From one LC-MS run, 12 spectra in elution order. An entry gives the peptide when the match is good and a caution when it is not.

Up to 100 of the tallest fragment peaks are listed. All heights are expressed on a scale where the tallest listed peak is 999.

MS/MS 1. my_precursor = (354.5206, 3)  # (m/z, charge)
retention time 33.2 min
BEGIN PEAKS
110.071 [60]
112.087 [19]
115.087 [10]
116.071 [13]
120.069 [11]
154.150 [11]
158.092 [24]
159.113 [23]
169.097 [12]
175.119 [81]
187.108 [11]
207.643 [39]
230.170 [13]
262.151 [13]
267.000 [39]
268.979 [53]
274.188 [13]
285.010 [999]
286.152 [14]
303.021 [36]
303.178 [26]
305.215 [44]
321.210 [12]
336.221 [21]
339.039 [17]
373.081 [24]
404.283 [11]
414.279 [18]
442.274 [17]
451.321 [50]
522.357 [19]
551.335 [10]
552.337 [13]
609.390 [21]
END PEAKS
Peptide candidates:
#1 (+304.21)-HMADGAR [0.90]
Elemental formula: C37[13C]7H73N13[15N]2O13S
Bonds covered: 3 of 6
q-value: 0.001
Measured neutral mass: 1060.540 Da
Order not shown by the fragments: M2-D4, G5-A6
Peak annotations:
imm(H) 110.071
imm(R-NH3) 112.087
y1-NH3 158.092
y1 175.119
y3-NH3 286.152
y3 303.178
whole tag 305.215
a1 414.279
b1 442.274

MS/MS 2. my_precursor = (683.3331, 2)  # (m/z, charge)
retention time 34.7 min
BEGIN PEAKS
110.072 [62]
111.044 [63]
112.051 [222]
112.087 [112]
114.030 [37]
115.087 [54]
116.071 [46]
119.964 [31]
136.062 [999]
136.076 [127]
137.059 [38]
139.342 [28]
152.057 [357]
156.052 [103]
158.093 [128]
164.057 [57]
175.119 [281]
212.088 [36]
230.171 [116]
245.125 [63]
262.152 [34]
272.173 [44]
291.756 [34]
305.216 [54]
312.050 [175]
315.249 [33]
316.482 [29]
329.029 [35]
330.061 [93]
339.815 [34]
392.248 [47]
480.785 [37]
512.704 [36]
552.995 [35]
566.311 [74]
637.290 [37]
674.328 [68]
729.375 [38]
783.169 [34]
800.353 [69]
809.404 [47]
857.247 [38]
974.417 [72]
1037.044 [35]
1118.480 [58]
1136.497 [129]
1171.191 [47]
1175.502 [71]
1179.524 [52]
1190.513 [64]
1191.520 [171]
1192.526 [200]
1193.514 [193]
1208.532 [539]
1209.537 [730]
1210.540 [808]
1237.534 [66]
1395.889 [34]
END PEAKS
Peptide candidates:
#1 (+304.21)-SSSYSGSGSSR [0.90]
Elemental formula: C48[13C]7H89N15[15N]2O23
Bonds covered: 5 of 10
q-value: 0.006
Protein's organism: Homo sapiens
Measured neutral mass: 1364.652 Da
Order not shown by the fragments: S5-S9
Peak annotations:
imm(R-NH3) 112.087
imm(Y) 136.076
y1-NH3 158.093
y1 175.119
y2-NH3 245.125
y2 262.152
whole tag 305.216
b1 392.248
b3 566.311
y7 637.290
precursor-H2O(2+) 674.328
b4 729.375
y8 800.353
y10 974.417

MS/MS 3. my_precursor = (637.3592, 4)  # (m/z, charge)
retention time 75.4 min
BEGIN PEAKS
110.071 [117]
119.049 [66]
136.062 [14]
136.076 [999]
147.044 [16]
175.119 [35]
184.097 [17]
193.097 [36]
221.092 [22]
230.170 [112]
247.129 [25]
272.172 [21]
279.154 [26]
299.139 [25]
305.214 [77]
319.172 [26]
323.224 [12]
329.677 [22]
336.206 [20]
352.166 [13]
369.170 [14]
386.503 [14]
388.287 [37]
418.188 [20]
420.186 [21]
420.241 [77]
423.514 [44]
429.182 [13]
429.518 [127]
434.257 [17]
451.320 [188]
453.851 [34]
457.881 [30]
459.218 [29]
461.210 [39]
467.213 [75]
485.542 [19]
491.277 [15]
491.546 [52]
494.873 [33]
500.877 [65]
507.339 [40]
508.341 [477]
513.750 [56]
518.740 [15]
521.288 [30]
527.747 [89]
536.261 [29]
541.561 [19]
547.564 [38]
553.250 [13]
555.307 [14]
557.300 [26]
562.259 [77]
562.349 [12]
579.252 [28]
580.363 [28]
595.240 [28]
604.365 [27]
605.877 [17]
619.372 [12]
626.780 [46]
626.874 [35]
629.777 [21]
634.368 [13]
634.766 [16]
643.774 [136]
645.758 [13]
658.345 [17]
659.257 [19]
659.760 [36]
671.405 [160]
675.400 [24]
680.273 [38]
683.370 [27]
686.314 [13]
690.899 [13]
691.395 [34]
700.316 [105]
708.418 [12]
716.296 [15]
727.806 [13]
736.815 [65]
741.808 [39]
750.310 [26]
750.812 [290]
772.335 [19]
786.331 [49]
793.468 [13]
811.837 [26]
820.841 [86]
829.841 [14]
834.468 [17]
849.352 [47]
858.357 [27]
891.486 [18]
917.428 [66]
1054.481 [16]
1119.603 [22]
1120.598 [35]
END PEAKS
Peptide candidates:
#1 (+304.21)-SEIGEK(+304.21)QDTELQEK(+304.21) [0.90]
Elemental formula: C91[13C]21H187N21[15N]6O38
Bonds covered: 8 of 13
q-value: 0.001
Protein's organism: Homo sapiens
Measured neutral mass: 2545.408 Da
Order not shown by the fragments: S1-E2, E5-K6, D8-L11
Peak annotations:
whole tag 305.214
y1 451.320
b2 521.288
y2-H2O 562.349
y2 580.363
b6(2+) 626.874
b3 634.368
b7(2+) 690.899
b4 691.395
y3 708.418

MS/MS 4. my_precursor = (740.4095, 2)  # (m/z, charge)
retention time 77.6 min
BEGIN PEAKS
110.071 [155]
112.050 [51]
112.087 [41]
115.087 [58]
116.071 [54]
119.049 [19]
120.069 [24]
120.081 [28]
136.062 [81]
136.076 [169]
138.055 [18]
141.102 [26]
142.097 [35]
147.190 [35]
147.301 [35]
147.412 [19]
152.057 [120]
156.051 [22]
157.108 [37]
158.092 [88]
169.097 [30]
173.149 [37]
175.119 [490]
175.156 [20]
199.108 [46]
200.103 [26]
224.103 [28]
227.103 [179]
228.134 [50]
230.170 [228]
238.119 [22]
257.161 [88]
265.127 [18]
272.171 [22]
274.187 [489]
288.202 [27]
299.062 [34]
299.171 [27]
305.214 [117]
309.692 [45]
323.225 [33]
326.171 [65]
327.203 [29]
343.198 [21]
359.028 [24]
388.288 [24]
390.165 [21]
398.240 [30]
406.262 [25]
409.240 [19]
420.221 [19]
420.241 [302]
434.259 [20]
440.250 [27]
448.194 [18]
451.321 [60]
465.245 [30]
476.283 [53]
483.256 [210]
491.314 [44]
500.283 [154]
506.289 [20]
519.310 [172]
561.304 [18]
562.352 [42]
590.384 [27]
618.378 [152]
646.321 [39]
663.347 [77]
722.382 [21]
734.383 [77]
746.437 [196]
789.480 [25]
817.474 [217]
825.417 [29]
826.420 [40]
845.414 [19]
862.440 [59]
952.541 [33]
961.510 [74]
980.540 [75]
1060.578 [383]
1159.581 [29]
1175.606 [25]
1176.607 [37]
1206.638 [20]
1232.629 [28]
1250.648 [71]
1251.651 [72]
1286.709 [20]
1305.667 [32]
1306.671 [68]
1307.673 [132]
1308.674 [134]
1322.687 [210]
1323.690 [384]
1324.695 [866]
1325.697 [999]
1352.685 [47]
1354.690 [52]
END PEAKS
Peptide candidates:
#1 (+304.21)-DVVQAYPEVR [0.99]
Elemental formula: C60[13C]7H107N15[15N]2O20
Bonds covered: 8 of 9
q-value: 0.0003
Protein's organism: Homo sapiens
Measured neutral mass: 1478.804 Da
Order not shown by the fragments: P7-E8
Peak annotations:
imm(R-NH3) 112.087
imm(Y) 136.076
y1-H2O 157.108
y1-NH3 158.092
y1 175.119
y2-NH3 257.161
y2 274.187
int(VQA) 299.171
whole tag 305.214
int(PEV) 326.171
int(VVQ) 327.203
int(YPE) 390.165
int(VVQA) 398.240
b1 420.241
y4-NH3 483.256
a2 491.314
y4 500.283
b2 519.310
a3 590.384
b3 618.378
y5-NH3 646.321
y5 663.347
y6 734.383
b4 746.437
a5 789.480
b5 817.474
y7-NH3 845.414
y7 862.440
a6 952.541
y8 961.510
b6 980.540
y9 1060.578
b8 1206.638

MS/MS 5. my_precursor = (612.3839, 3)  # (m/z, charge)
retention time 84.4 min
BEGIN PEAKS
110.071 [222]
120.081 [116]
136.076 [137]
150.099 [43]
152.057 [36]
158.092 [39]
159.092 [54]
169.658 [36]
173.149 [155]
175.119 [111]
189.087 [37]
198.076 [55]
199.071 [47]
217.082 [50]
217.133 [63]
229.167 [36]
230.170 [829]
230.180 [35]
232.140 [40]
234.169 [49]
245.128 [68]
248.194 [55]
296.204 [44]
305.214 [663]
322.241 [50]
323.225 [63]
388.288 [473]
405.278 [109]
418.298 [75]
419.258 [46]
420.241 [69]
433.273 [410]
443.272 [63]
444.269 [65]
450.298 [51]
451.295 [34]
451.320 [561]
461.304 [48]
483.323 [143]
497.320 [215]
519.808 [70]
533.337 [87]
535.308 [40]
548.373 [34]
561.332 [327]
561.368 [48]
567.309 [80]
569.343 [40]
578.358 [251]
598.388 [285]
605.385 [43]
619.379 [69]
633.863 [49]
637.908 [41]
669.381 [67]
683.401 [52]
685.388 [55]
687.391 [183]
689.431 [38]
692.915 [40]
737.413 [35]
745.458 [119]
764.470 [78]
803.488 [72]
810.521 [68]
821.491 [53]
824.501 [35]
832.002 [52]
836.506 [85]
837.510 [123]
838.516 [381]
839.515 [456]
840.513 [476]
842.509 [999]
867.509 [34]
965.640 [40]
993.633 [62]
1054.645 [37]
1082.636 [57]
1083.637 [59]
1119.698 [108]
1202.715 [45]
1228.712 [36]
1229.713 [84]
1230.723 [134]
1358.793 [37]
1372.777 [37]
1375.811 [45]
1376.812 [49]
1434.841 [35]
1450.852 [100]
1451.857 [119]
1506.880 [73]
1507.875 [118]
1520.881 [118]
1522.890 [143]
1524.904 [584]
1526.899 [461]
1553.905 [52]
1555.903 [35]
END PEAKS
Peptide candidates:
#1 (+304.21)-QQK(+304.21)PFFK(+304.21) [0.99]
Elemental formula: C69[13C]21H142N14[15N]6O19
Bonds covered: 6 of 6
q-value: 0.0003
Protein's organism: Homo sapiens
Measured neutral mass: 1834.130 Da
Order not shown by the fragments: none
Peak annotations:
imm(F) 120.081
whole tag 305.214
a1 405.278
b1 433.273
y1 451.320
b3(2+) 497.320
a2 533.337
b2 561.332
y2 598.388
b5(2+) 619.379
y5(2+) 637.908
b6(2+) 692.915
y3 745.458
y4-H2O 824.501
y4 842.509
a3 965.640
b3 993.633

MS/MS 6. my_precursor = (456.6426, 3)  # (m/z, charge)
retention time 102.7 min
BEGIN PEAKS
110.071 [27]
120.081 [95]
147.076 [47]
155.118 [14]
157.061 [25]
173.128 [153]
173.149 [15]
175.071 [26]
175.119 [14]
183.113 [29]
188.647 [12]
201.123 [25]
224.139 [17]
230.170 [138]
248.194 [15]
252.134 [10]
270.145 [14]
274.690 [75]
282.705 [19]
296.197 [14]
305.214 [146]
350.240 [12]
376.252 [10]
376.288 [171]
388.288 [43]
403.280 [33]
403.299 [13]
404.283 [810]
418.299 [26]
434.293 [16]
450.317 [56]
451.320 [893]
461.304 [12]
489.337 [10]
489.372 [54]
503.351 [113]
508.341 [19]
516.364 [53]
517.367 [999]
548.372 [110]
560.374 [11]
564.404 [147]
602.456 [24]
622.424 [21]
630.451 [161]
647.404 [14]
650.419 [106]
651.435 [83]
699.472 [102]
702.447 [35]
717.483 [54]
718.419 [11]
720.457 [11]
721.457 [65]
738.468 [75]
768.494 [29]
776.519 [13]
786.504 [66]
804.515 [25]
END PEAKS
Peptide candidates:
#1 (+304.21)-VLISSLK(+304.21) [0.50]
#2 (+304.21)-VILSSLK(+304.21) [0.50]
Mass alone cannot separate the I and L versions.
Measured neutral mass: 1366.906 Da
Peak annotations for the leading candidate:
int(SS-CO) 147.076
int(SS-H2O) 157.061
int(IS-CO) 173.128
int(SS) 175.071
int(IS-H2O) 183.113
int(IS) 201.123
y2(2+) 282.705
whole tag 305.214
a1 376.288
b1 404.283
y1-NH3 434.293
y1 451.320
a2 489.372
b2 517.367
y2 564.404
a3 602.456
b3 630.451
y3 651.435
b4-H2O 699.472
b4 717.483
y4-H2O 720.457
y4 738.468
a5 776.519
b5-H2O 786.504
b5 804.515

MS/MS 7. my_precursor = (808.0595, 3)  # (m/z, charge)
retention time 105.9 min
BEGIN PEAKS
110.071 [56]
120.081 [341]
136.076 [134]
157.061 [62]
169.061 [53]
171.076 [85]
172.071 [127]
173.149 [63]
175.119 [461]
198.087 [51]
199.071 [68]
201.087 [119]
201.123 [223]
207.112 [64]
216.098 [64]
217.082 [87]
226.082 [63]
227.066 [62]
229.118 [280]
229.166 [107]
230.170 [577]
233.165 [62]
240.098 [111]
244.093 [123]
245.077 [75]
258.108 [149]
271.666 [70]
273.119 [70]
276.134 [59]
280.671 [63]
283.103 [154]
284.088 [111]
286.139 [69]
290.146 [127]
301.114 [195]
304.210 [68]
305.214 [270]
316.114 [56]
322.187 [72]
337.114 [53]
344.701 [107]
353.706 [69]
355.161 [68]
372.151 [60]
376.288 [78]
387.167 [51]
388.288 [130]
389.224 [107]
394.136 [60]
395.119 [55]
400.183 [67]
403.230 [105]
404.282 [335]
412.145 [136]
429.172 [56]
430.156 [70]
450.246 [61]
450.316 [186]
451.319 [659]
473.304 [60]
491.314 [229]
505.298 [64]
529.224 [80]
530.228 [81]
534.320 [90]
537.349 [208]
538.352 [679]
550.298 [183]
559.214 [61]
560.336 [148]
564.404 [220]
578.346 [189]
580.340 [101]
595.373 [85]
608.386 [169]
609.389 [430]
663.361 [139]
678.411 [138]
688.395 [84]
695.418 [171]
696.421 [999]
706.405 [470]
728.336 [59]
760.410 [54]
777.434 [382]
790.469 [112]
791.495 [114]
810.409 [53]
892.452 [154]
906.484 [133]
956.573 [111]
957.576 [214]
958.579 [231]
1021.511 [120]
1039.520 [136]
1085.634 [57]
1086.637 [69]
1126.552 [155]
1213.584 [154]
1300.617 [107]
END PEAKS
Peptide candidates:
#1 (+304.21)-VSSQAEDTSSSFDNLFIDR [0.99]
Elemental formula: C97[13C]7H161N25[15N]2O39
Bonds covered: 16 of 18
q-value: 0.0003
Protein's organism: Homo sapiens
Measured neutral mass: 2421.157 Da
Order not shown by the fragments: D13-L15
Peak annotations:
imm(F) 120.081
y1 175.119
y2-NH3 273.119
y2 290.146
whole tag 305.214
int(AED) 316.114
a1 376.288
y3 403.230
b1 404.282
b2-H2O 473.304
b2 491.314
y4 550.298
b3-H2O 560.336
b3 578.346
a4 678.411
b4-H2O 688.395
b4 706.405
b5-NH3 760.410
b5 777.434
y7 892.452
b6 906.484
b7 1021.511
y8 1039.520
y9 1126.552
y10 1213.584
y11 1300.617

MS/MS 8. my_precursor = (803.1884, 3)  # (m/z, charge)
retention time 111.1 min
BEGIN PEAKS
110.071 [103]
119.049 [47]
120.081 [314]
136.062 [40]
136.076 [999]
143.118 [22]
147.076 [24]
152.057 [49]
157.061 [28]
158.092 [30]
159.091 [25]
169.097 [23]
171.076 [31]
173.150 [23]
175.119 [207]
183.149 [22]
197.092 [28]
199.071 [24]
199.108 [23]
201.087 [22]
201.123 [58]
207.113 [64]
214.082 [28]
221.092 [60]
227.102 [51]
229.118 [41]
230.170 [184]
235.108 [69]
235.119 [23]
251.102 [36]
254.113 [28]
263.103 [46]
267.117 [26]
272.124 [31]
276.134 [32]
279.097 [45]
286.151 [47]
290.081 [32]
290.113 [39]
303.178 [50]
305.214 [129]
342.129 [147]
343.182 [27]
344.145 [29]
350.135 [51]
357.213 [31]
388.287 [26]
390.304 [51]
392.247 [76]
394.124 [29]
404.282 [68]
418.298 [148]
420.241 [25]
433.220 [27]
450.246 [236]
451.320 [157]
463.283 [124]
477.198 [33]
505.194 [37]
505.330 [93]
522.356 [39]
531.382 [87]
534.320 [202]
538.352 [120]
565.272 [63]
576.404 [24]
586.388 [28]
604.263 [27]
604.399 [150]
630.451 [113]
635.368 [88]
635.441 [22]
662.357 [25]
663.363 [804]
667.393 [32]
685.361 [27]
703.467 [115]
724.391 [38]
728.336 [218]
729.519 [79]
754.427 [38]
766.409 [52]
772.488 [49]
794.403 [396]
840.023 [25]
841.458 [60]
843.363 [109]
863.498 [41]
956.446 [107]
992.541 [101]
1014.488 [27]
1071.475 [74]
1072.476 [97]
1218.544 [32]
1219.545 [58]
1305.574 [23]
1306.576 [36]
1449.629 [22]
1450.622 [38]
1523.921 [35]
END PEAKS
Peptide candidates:
#1 (+304.21)-IIVVPLK(+304.21)ENSALAK(+304.21) [0.90]
Elemental formula: C93[13C]21H198N20[15N]6O28
Bonds covered: 7 of 13
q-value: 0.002
Protein's organism: Homo sapiens
Measured neutral mass: 2406.543 Da
Order not shown by the fragments: P5-A11
Peak annotations:
whole tag 305.214
a1 390.304
b1 418.298
y1 451.320
y2-NH3 505.330
y2 522.356
b2 531.382
b3 630.451
y3 635.441
b4 729.519
y10(2+) 840.023
Probable second peptide in the scan: (+304.21)-SAAEMYGSSFDLDYDFQR/3 at m/z 802.70, with y1 175.119, y2 303.178, y3 450.246, b2 463.283, b3 534.320, y4 565.272, b4 663.363, y5 728.336, b5 794.403, y6 843.363, y7 956.446, b7 1014.488, y8 1071.475, y9 1218.544, y10 1305.574, y12 1449.629

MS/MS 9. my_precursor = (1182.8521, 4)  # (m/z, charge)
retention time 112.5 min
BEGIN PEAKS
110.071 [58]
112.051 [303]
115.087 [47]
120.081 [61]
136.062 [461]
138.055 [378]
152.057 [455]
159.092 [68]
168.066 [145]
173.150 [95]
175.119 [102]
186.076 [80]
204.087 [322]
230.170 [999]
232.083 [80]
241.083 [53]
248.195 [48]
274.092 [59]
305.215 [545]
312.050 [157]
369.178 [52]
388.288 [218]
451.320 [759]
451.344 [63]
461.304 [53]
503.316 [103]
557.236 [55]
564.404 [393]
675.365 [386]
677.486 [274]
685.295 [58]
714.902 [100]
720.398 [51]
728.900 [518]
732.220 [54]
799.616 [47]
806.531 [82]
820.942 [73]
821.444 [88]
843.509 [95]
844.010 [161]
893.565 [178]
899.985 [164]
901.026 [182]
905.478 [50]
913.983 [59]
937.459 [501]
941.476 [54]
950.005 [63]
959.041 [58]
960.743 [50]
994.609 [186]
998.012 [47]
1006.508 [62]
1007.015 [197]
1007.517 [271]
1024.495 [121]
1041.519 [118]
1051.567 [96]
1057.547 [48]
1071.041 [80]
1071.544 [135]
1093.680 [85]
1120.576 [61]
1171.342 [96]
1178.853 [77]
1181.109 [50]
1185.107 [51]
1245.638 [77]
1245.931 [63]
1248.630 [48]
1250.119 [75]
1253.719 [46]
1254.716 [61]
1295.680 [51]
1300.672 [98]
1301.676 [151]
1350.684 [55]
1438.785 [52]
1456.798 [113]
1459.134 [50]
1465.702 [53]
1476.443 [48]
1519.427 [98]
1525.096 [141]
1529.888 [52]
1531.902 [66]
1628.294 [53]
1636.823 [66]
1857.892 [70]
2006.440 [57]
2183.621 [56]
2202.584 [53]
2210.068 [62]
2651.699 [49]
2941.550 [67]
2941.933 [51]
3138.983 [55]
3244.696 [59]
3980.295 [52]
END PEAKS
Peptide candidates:
#1 (+304.21)-PTGDFDSK(+304.21)PSWADQVEEEGEDDK(+304.21)C(+57.02)VTSELLK(+304.21) [0.99]
Elemental formula: C181[13C]28H327N41[15N]8O71S
Bonds covered: 22 of 30
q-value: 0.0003
Protein's organism: Homo sapiens
Measured neutral mass: 4727.379 Da
Order not shown by the fragments: P1-T2, G3-D4, F5-D6, P9-S10, A12-D13, G19-D21
Peak annotations:
imm(F) 120.081
imm(W) 159.092
whole tag 305.215
y1 451.320
b2 503.316
int(PSWAD) 557.236
y2 564.404
b4 675.365
y3 677.486
int(PSWADQ) 685.295
b8(2+) 728.900
y4 806.531
b10(2+) 820.942
b10(2+)+i 821.444
y9(2+) 843.509
y9(2+)+i 844.010
y5 893.565
y10(2+) 901.026
b11-NH3(2+) 905.478
b11(2+) 913.983
b6 937.459
y6 994.609
b13-H2O(2+) 998.012
b13(2+) 1007.015
b13(2+)+i 1007.517
b7 1024.495
y13(2+) 1051.567
b14(2+) 1071.041
b14(2+)+i 1071.544
y7 1093.680
b15(2+) 1120.576
b16(2+) 1185.107
y8 1253.719
y8+i 1254.716
b8-H2O 1438.785
b8 1456.798
y23-NH3(2+) 1628.294
y23(2+) 1636.823

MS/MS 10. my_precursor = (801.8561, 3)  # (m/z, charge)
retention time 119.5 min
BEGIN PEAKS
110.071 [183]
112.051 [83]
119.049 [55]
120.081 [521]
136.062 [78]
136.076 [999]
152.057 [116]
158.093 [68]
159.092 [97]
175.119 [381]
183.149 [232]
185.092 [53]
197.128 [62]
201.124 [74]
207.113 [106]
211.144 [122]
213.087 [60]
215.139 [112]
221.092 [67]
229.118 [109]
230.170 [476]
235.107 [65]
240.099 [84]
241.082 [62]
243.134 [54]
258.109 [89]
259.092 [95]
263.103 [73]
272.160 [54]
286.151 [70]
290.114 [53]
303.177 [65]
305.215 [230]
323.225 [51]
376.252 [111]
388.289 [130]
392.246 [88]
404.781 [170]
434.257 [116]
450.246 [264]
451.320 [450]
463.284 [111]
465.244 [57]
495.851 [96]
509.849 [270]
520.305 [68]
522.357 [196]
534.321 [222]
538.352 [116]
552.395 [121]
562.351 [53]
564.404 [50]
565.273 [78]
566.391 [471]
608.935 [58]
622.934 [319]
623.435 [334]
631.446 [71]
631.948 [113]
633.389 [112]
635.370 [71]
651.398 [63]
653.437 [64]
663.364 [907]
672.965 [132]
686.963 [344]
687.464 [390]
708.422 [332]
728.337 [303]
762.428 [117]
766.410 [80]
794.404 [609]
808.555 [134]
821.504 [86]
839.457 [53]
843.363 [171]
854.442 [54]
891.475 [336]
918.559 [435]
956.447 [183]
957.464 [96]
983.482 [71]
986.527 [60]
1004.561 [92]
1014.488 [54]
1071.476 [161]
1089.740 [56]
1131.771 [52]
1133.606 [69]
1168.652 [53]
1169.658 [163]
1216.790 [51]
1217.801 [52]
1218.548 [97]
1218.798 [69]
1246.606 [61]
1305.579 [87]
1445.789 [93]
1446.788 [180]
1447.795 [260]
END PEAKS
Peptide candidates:
#1 (+304.21)-AK(+304.21)PLLLQLPIGEAK(+304.21) [0.99]
Elemental formula: C94[13C]21H198N20[15N]6O27
Bonds covered: 12 of 13
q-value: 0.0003
Protein's organism: Homo sapiens
Measured neutral mass: 2402.546 Da
Order not shown by the fragments: P3-L4
Peak annotations:
int(GEA-H2O) 240.099
int(GEA) 258.109
whole tag 305.215
b1 376.252
b2(2+) 404.781
y1 451.320
b4(2+) 509.849
y2 522.357
b5(2+) 566.391
b6(2+) 622.934
b6(2+)+i 623.435
y3-H2O 633.389
y3 651.398
b7(2+) 686.963
b7(2+)+i 687.464
y4 708.422
b2 808.555
y5 821.504
y6 918.559
b5 1131.771
Probable second peptide in the scan: (+304.21)-SAAEMYGSSFDLDYDFQR/3 at m/z 802.70, with y1 175.119, y2 303.177, y3 450.246, b2 463.284, b3 534.321, y4 565.273, b4 663.364, y5 728.337, b5 794.404, y6 843.363, y7 956.447, b6 957.464, b7 1014.488, y8 1071.476, y9 1218.548, y10 1305.579

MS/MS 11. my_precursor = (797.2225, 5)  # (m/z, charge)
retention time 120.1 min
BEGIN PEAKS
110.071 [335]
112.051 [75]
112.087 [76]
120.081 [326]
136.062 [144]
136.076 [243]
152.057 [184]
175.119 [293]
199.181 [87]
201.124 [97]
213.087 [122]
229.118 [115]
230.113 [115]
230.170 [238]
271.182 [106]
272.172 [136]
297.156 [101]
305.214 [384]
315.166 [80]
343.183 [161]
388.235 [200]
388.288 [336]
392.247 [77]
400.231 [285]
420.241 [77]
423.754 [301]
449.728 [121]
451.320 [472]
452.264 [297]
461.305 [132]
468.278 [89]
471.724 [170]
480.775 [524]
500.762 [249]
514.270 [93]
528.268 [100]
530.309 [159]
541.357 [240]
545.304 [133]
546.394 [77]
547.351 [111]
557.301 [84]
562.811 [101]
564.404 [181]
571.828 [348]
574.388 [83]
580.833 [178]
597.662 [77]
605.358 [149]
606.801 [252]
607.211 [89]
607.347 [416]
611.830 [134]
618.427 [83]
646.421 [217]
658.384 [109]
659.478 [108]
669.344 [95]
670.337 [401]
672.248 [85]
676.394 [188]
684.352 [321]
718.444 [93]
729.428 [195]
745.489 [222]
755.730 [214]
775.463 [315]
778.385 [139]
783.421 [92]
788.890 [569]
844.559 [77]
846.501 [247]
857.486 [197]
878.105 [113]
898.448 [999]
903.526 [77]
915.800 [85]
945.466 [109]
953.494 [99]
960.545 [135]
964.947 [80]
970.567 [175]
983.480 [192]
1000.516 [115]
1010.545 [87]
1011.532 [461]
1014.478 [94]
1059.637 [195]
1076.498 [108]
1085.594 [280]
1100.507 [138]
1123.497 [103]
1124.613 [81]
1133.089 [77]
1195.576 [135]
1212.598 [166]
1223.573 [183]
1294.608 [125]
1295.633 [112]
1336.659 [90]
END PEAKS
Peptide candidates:
#1 (+304.21)-YSDIDIILLK(+304.21)GDVEEDETIPDSEQDIRPR [0.99]
Elemental formula: C161[13C]14H283N39[15N]4O61
Bonds covered: 17 of 28
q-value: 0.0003
Protein's organism: Homo sapiens
Measured neutral mass: 3981.076 Da
Order not shown by the fragments: S2-D3, G11-D12, E14-D16, E17-I19, P20-D21, S22-D25, I26-R27
Peak annotations:
imm(R-NH3) 112.087
imm(Y) 136.076
y1 175.119
y4(2+) 271.182
y2 272.172
whole tag 305.214
b1 468.278
y8(2+) 500.762
y4 541.357
int(K(+304.21)GD) 605.358
y10(2+) 606.801
int(LLK(+304.21)) 659.478
b3 670.337
int(PDSEQD) 672.248
int(LK(+304.21)GD) 718.444
y13(2+) 778.385
b4 783.421
y20(3+) 878.105
b5 898.448
y21(3+) 915.800
y22(3+) 953.494
y16(2+) 964.947
y8 1000.516
b6 1011.532
y17(2+) 1014.478
y19(2+) 1100.507
b7 1124.613
y10-NH3 1195.576
y10 1212.598

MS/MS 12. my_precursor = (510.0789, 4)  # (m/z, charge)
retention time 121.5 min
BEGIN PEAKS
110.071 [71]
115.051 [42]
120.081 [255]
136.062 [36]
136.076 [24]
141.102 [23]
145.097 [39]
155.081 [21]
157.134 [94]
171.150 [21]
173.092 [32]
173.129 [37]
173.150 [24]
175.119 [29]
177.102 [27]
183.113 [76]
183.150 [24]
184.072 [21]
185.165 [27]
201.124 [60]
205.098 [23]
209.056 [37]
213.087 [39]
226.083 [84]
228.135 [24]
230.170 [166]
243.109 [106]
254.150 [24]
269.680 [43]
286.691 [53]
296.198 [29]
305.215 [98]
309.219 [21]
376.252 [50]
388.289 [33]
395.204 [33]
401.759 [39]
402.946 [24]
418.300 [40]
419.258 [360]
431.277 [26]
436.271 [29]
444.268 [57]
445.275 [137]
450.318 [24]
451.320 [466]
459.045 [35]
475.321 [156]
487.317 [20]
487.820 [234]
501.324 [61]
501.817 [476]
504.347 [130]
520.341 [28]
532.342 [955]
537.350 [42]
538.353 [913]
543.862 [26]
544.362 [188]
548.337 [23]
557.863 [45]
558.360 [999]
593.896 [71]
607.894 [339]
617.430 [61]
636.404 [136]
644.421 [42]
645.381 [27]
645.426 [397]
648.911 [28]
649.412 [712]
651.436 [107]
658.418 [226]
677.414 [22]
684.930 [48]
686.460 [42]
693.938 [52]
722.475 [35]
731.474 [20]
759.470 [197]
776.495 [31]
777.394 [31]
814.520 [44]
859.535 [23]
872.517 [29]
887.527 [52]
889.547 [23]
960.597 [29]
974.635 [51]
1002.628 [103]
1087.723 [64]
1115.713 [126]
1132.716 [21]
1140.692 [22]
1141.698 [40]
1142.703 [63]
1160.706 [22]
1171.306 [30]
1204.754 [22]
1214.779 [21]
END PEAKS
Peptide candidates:
#1 (+304.21)-IRVESLLVTAISK(+304.21) [0.99]
Elemental formula: C80[13C]14H167N19[15N]4O25
Bonds covered: 10 of 12
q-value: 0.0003
Protein's organism: Homo sapiens
Measured neutral mass: 2036.286 Da
Order not shown by the fragments: R2-E4
Peak annotations:
int(TA-CO) 145.097
int(TA-H2O) 155.081
int(TA) 173.092
int(SL-CO) 173.129
int(SL-H2O) 183.113
int(SL) 201.124
y2(2+) 269.680
whole tag 305.215
b4(2+) 401.759
b1 418.300
b5-H2O(2+) 436.271
b5(2+) 445.275
y1 451.320
b6(2+) 501.817
y2-H2O 520.341
y2 538.353
b7(2+) 558.360
b8(2+) 607.894
b9-H2O(2+) 649.412
y3 651.436
b9(2+) 658.418
b10-H2O(2+) 684.930
b10(2+) 693.938
y4 722.475
b5-NH3 872.517
b5 889.547
a6 974.635
b6 1002.628
a7 1087.723
b7 1115.713
b8 1214.779

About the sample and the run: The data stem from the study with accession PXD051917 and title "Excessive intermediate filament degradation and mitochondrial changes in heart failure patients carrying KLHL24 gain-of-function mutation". In terms of species, the sample is from Homo sapiens. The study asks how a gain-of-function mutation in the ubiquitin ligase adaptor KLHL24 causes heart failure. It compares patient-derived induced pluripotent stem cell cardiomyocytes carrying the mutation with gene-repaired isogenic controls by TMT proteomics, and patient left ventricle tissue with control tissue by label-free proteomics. Peptides were produced with trypsin as the protease. Instrument used: Orbitrap Exploris 480. Fragmentation used: HCD.